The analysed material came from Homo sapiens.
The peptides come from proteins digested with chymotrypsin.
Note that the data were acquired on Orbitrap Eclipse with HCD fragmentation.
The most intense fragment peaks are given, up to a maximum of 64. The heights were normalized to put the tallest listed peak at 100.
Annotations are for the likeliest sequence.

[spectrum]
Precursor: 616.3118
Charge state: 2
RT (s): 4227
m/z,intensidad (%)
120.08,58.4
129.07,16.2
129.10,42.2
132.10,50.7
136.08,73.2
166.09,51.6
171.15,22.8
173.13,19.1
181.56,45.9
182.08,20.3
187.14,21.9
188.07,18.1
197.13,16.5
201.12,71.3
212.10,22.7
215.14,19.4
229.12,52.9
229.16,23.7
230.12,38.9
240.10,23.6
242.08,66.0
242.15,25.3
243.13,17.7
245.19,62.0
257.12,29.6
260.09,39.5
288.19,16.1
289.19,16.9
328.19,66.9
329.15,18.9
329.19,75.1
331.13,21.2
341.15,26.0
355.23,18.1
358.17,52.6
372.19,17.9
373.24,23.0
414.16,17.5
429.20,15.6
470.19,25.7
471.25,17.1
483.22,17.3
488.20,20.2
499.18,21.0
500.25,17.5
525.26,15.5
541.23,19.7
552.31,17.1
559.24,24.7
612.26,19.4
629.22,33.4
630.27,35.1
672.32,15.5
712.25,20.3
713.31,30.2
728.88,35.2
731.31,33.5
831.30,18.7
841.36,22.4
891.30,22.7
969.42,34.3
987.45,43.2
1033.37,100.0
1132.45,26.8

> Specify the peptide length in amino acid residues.
It contains 12 residues.

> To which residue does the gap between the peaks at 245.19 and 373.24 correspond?
A difference of 128.05 is observed; it matches glutamine (Q), residue mass 128.06.

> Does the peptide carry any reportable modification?
No, none.

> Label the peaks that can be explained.
132.10 (y1) | 245.19 (y2) | 373.24 (y3) | 260.09 (b3) | 488.20 (b5) | 559.24 (b6) | 630.27 (b7) | 731.31 (b8) | 987.45 (b10) | 355.23 (y3-18) | 242.08 (b3-18) | 470.19 (b5-18) | 541.23 (b6-18) | 612.26 (b7-18) | 713.31 (b8-18) | 841.36 (b9-18) | 969.42 (b10-18) | 358.17 (internal-TQQ) | 471.25 (internal-TQQL)

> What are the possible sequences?
GSDLDAATQQLL
Probability: 99%

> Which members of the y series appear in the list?
y1, y2 and y3.

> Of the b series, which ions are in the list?
b3, b5, b6, b7, b8 and b10.

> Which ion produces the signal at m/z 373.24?
Ion y3 is the peak at m/z 373.24: the last 3 residues (QLL), charge 1+.